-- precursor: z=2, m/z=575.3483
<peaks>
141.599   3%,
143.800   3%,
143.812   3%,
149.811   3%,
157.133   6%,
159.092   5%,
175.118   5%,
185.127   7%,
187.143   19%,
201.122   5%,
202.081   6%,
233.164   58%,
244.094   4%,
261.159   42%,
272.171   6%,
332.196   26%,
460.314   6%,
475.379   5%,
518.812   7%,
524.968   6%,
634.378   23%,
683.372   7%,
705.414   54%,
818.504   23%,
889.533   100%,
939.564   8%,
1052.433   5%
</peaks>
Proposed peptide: FLALASSSLLK - near certain, 99%
Modifications: none
Molecular formula: C54H92N12O15
Error: +1.3 ppm
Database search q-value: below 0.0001
From protein: Nck-associated protein 1 (NCKAP1, Q9Y2A7)
Protein positions: 1058-1068
Precursor neutral mass: 1148.682 Da
Order not shown by the fragments: F1-L2, S8-K11
Peak assignments:
y9 889.53
a2 233.16
y7 705.41
b2 261.16
b3 332.20
y8 818.50
y6 634.38
int(LA) 185.13
int(LA-CO) 157.13
y4 460.31
int(SL) 201.12

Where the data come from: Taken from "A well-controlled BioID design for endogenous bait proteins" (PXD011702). Taxon: Homo sapiens. HCT116 cells, doxorubicin 1 µM and biotin 50 µM for 24 h, RIPA lysis, streptavidin bead enrichment of biotinylated proteins, on-bead trypsin digestion, label-free LC-MS/MS on Q Exactive (HCD). The sample: strain: HCT116; material: cells; treatment: doxorubicin and biotin; dose: doxorubicin 1 µM; biotin 50 µM; time: 24 h; medium: McCoy's 5A with dialyzed FBS; extract: streptavidin enrichment of biotinylated proteins. Cleaved with trypsin. Note that the instrument was Q Exactive. Note that fragments of known charge are reported as if singly charged.